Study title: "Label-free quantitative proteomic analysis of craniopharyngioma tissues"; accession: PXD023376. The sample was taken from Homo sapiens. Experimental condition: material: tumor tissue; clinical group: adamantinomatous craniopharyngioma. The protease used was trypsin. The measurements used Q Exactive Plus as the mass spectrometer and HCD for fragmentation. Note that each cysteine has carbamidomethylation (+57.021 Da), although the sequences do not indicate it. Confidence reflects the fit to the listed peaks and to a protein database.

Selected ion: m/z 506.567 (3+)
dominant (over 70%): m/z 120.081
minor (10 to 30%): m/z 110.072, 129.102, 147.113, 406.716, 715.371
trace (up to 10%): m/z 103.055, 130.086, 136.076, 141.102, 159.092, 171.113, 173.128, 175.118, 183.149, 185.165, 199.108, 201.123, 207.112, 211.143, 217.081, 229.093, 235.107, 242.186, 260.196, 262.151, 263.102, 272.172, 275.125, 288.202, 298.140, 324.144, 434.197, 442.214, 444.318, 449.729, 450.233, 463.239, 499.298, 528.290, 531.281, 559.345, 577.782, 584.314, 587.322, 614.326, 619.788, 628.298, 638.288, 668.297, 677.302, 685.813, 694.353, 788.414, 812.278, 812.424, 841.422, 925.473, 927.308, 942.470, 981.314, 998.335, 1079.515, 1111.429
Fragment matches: y1 +K 147.11, y2 +L 260.20, y4 +AL 444.32, y5 +D 559.35, y7 +ND 788.41, y8 +H 925.47, y8++ 463.24, y11++ +TNS(fo) 628.30, y12++ +D 685.81, b2 +FD 263.10, y1-H2O 129.10, y1-NH3 130.09, y2-H2O 242.19, y11-NH3++ 619.79, a2 235.11, internal-DT 217.08, imm H 110.07, imm F 120.08
Potential peptides:
  FDTNS(fo)HNDDALLK - likely
  FDT(fo)NSHNDDALLK - unlikely
Same sequence; the site is what is uncertain.
Organism: Homo sapiens